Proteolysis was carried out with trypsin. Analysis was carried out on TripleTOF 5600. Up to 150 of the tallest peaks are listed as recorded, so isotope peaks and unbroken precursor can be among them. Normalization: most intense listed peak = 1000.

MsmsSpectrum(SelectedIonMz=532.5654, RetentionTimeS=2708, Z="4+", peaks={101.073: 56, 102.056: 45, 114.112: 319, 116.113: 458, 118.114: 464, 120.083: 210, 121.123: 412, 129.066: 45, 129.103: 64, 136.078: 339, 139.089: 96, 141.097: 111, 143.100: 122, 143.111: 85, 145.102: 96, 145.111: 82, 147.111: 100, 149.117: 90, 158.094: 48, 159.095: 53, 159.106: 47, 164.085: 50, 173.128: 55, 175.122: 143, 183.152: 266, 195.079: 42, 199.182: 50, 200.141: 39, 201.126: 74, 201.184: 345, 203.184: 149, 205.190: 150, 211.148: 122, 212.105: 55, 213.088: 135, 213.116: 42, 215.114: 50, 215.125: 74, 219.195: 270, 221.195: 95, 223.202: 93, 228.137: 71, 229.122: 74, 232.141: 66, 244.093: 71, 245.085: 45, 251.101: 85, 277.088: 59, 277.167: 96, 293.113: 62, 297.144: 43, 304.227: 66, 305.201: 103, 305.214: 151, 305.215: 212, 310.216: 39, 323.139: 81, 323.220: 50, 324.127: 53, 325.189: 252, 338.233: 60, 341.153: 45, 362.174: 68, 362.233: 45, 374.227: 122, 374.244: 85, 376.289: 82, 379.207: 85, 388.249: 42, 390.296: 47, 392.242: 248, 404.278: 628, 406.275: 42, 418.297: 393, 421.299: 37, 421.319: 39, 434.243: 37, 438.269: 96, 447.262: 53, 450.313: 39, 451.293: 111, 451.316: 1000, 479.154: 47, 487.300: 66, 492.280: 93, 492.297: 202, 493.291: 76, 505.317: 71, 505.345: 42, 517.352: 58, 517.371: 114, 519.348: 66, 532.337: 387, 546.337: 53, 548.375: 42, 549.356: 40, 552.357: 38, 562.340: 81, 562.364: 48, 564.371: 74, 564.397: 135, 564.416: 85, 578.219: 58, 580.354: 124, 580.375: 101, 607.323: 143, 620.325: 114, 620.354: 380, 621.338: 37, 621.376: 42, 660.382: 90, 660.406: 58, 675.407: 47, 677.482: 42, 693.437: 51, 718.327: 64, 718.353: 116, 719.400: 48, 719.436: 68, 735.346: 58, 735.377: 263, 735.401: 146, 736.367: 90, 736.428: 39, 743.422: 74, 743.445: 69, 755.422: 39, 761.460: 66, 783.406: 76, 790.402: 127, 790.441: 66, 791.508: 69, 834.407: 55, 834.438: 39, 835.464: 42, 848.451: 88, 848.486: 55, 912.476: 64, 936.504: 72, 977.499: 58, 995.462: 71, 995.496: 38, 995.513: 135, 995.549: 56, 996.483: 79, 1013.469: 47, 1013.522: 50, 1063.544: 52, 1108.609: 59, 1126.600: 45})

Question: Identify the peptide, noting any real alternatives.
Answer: (itraq8)-SIDYETIPINLIK(itraq8) (prob. 99%)

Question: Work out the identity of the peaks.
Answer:
451.316 y1
118.114 tag reporter
116.113 tag reporter
121.123 tag reporter
620.354 b3
136.078 imm(Y)
114.112 tag reporter
392.242 b1
564.397 y2
783.406 b4
505.317 b2
1013.522 b6
1126.600 b7
677.482 y3
549.356 y7-NH3++
755.422 a4
995.496 b6-H2O

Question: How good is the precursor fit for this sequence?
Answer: The m/z should be 532.5685 in theory, so the error is -5.8 ppm.

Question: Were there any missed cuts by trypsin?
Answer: Count: 0.

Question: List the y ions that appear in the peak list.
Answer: y1, y2 and y3.